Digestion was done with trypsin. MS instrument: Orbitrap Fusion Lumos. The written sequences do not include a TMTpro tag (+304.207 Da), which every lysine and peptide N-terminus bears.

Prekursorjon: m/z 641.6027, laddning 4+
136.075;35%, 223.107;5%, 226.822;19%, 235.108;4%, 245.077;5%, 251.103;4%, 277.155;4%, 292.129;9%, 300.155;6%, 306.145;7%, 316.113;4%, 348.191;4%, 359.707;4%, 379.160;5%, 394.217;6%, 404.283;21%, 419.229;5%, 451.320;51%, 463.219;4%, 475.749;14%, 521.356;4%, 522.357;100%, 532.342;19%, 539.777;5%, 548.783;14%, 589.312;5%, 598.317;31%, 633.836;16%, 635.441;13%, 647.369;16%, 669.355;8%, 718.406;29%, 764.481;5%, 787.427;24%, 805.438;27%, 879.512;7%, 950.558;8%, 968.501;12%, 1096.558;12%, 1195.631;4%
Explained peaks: 451.320 -> y1 +K, 522.357 -> y2 +A, 635.441 -> y3 +I, 764.481 -> y4 +E, 879.512 -> y5 +D, 404.283 -> b1 +V, 532.342 -> b2 +Q, 647.369 -> b3 +N(deam), 718.406 -> b4 +A, 805.438 -> b5 +S, 968.501 -> b6 +Y, 1096.558 -> b7 +Q, 1195.631 -> b8 +V, 787.427 -> b5-H2O, 223.107 -> internal-SY-CO, 235.108 -> internal-AY, 245.077 -> internal-DE, 251.103 -> internal-SY, 277.155 -> internal-YL, 292.129 -> internal-YQ, 300.155 -> internal-LAD, 306.145 -> internal-AAY, 316.113 -> internal-ADE, 348.191 -> internal-AYL, 379.160 -> internal-SYQ, 419.229 -> internal-AAYL, 463.219 -> internal-YLAD, 136.075 -> Imm-Y
Best hit: VQN(deam)ASYQVAAYLADEIAK
Posterior probability: 0.98
Formula: C103[13C]14H185N23[15N]4O36; Monoisotopic mass: 2562.3827 Da; Share of listed intensity explained: 77%; Backbone bonds with an ion: 13 of 17; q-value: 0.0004; Order not fixed by the main ion series: A9-A13